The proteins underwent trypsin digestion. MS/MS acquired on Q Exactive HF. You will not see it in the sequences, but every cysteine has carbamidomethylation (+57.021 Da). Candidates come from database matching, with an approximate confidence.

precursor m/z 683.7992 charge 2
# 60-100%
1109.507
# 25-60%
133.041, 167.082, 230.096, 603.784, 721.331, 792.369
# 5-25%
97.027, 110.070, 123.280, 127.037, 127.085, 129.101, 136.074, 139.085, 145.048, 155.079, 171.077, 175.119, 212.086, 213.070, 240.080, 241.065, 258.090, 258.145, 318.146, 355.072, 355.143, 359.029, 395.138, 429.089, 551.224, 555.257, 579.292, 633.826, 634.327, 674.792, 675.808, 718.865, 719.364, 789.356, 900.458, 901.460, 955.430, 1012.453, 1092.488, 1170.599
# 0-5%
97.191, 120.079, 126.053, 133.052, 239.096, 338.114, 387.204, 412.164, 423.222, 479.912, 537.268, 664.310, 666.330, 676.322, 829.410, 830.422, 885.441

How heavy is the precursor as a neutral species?
1365.584 Da, the result of (m/z minus 1.00728) times 2.

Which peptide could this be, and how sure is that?
CPPGYAGLSCER
Assignment confidence: 99%
Next best: nothing close

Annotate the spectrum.
133.041 a1 | 136.074 imm Y | 175.119 y1 | 230.096 a2 | 240.080 b2-H2O | 258.090 b2 | 258.145 int. GLS | 318.146 int. PGY | 355.143 b3 | 412.164 b4 | 551.224 y4 | 555.257 y10(2+) | 603.784 y11(2+) | 664.310 y5 | 674.792 parent-H2O(2+) | 721.331 y6 | 792.369 y7 | 955.430 y8 | 1012.453 y9 | 1092.488 y10-NH3 | 1109.507 y10

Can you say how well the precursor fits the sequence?
The calculated value is m/z 683.7976, and the resulting error is +2.4 ppm.

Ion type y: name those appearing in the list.
y1, y4, y5, y6, y7, y8, y9, y10 and y11.